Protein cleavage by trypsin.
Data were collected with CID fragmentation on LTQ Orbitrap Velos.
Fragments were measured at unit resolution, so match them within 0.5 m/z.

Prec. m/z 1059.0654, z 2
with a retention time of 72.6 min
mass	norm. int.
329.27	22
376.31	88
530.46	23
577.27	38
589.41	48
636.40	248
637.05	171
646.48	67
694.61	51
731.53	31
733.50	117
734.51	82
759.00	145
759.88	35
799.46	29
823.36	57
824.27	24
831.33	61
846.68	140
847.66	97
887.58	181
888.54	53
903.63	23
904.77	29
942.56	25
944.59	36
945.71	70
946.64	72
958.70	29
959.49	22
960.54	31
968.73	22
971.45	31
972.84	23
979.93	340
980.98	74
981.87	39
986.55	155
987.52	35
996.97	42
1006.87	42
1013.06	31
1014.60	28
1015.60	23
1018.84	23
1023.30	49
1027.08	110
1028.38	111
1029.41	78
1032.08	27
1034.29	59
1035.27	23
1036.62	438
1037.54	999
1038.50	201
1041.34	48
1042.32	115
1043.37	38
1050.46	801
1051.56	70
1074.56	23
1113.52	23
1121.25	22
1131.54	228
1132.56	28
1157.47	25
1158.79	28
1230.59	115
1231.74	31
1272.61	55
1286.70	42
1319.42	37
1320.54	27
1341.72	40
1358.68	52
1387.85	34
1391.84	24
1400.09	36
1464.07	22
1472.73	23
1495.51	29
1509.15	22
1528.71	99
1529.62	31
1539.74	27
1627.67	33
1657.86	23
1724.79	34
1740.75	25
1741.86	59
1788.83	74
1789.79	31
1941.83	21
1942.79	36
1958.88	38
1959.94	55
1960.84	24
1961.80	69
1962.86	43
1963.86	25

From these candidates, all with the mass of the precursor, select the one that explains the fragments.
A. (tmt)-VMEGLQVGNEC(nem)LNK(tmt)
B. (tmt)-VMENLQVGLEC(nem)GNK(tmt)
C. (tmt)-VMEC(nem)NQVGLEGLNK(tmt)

A; (tmt)-VMEGLQVGNEC(nem)LNK(tmt). b and y ions matched: 21 for A, 12 for B and 10 for C.

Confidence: confident
Matched peaks:
ion	m/z
parent-H2O²⁺	1050.46
y7	1131.54
b6	887.58
b7	986.55
y8	1230.59
y11	1528.71
y1	376.31
y13	1788.83
y4	831.33
b13	1741.86
b6 M+1	888.54
y9	1358.68
b3	589.41
b10	1286.70
y9-NH3	1341.72
b7 M+1	987.52
b13-NH3	1724.79
b12	1627.67
y11 M+1	1529.62
y13 M+1	1789.79
y5	960.54
y8 M+1	1231.74
y7 M+1	1132.56
y5-H2O	942.56
b9	1157.47
y7-H2O	1113.52
y12	1657.86
y6	1074.56
b1	329.27